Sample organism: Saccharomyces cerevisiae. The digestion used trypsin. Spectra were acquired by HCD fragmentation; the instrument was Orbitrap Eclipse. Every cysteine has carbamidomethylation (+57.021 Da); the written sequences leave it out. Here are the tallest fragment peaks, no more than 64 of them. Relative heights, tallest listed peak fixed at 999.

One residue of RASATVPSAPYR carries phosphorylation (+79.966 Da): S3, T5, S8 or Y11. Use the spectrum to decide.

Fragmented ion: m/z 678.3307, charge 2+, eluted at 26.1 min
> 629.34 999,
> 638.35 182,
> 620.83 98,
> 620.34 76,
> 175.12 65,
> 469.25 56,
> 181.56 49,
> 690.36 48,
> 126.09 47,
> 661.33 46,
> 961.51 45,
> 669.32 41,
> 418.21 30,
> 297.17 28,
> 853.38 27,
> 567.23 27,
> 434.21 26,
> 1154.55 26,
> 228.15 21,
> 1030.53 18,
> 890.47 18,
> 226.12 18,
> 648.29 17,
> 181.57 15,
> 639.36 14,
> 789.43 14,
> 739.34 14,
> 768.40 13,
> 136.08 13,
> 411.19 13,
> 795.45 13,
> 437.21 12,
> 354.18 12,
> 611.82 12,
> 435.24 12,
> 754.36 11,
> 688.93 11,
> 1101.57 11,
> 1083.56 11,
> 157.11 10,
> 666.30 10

The ion evidence from y(8) at 890.47 and y(9) at 961.51 matches a modified S3 and not a modification on T5. Evidence: b(5) at 567.23, y(6) at 690.36 and y(9) at 961.51. Fits S3. Does not fit S8. b(5) at 567.23, y(6) at 690.36 and y(9) at 961.51: consistent with S3, not with Y11. The peptide is RAS[+79.9663]ATVPSAPYR, with the modification on S3.

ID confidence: firm
Fragment assignments: 175.12 = y(1), 435.24 = y(3), 690.36 = y(6), 789.43 = y(7), 890.47 = y(8), 961.51 = y(9), 228.15 = b(2), 567.23 = b(5), 666.30 = b(6), 157.11 = y(1)-18, 418.21 = y(3)-17, 1030.53 = y(10)-98, 1101.57 = y(11)-98, 297.17 = b(3)-98, 469.25 = b(5)-98, 648.29 = b(6)-18, 1083.56 = b(11)-98, 629.34 = precursor-98^2, 669.32 = precursor-18^2, 136.08 = Imm-Y